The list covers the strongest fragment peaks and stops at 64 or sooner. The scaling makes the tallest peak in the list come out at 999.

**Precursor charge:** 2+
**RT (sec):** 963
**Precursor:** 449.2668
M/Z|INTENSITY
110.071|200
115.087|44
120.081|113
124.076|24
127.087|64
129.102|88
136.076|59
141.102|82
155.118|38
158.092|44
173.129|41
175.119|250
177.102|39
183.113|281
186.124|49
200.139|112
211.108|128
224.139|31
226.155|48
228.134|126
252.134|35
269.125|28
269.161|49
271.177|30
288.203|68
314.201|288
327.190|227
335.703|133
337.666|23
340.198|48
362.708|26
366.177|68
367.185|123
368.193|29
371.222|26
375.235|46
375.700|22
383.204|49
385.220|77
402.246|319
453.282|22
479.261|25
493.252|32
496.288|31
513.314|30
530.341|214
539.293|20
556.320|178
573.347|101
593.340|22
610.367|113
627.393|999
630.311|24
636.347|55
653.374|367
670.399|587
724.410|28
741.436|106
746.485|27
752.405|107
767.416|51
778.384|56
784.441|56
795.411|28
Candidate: INPK(+43.01)NLR
Probability correct: 0.65
Alternatives: (+43.01)-INPKNLR (0.20)
Neutral mass: 896.519 Da
Fragment annotation (top candidate):
158.092	y1-NH3
175.119	y1
200.139	a2
211.108	b2-NH3
228.134	b2
269.161	internal PK(+43.01)
271.177	y2-NH3
288.203	y2
327.190	y5-NH3++
335.703	y5++
383.204	internal NPK(+43.01)
385.220	y3-NH3
402.246	y3
479.261	b4-NH3
496.288	b4
556.320	y4-NH3
573.347	y4
653.374	y5-NH3
670.399	y5
767.416	y6-NH3
784.441	y6

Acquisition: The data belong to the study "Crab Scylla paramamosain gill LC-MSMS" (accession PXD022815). Origin (species): Scylla paramamosain. enzyme=trypsin. These are HCD spectra acquired on Orbitrap Fusion Lumos.